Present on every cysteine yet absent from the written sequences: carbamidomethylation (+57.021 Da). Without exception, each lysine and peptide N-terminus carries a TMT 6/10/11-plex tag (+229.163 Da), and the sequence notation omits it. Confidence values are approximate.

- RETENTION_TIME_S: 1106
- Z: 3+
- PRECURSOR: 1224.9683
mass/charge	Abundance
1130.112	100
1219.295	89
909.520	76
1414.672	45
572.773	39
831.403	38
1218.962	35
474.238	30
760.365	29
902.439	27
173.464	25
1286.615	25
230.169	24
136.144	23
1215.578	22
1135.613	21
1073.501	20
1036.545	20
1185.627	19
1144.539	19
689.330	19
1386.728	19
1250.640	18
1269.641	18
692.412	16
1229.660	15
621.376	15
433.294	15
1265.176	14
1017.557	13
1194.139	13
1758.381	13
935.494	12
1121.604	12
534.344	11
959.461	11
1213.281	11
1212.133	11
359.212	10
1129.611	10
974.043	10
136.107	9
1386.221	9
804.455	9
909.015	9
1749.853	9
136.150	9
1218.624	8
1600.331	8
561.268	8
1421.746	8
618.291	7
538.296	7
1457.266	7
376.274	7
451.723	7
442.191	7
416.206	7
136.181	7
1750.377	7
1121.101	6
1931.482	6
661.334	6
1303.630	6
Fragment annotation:
- y1, 376.274
- y2, 433.294
- y3, 534.344
- y4, 621.376
- y5, 692.412
- y7, 935.494
- y8, 1036.545
- y9, 1135.613
- y10, 1250.640
- y11^2+, 804.455
- y13^2+, 909.520
- y14^2+, 974.043
- y15^2+, 1017.557
- y17^2+, 1130.112
- y18^2+, 1194.139
- y19^2+, 1229.660
- y20^2+, 1265.176
- y23^2+, 1386.221
- y24^2+, 1421.746
- y25^2+, 1457.266
- y29^2+, 1600.331
- b1, 359.212
- b2, 474.238
- b3, 561.268
- b4, 618.291
- b5, 689.330
- b6, 760.365
- b7, 831.403
- b8, 902.439
- b9, 959.461
- b10, 1073.501
- b11, 1144.539
- b12, 1215.578
- b13, 1286.615
- b14, 1414.672
- b21^2+, 1212.133
- b22^2+, 1269.641
- y17-H2O^2+, 1121.101
- y17-NH3^2+, 1121.604
- y18-NH3^2+, 1185.627
- a5, 661.334
- prec-H2O^3+, 1218.962
- prec-NH3^3+, 1219.295
- int(PQSE), 442.191
- intact tag, 230.169
- y23^2+ M+1, 1386.728
Top candidate: EDSGAAAAGNAAAQPQSEPLKDVTNEASTGK, 0.99
Chemical formula: C145[13C]12H257N40[15N]3O57
Monoisotopic mass: 3671.8847 Da
Error: -0.4 ppm
Intensity explained: 82%
Bonds covered: 27 of 30
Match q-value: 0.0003
From protein: RRM domain-containing protein (CTHT_0034440, G0S6C7)
Observed mass: 3671.883 Da
Residues the ladder does not order: P15-Q16, P19-L20, N25-E26

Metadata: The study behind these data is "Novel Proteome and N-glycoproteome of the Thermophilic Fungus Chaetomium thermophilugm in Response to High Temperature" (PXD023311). Species sampled: Thermochaetoides thermophila. The sample: strain: CGMCC 3.17990; material: mycelium; medium: CCM medium; time: 3 days growth; temperature: 30, 50 and 55 °C mixed in one TMT set; fraction: 6. Digestion protease: trypsin. Acquired on Q Exactive Plus with HCD.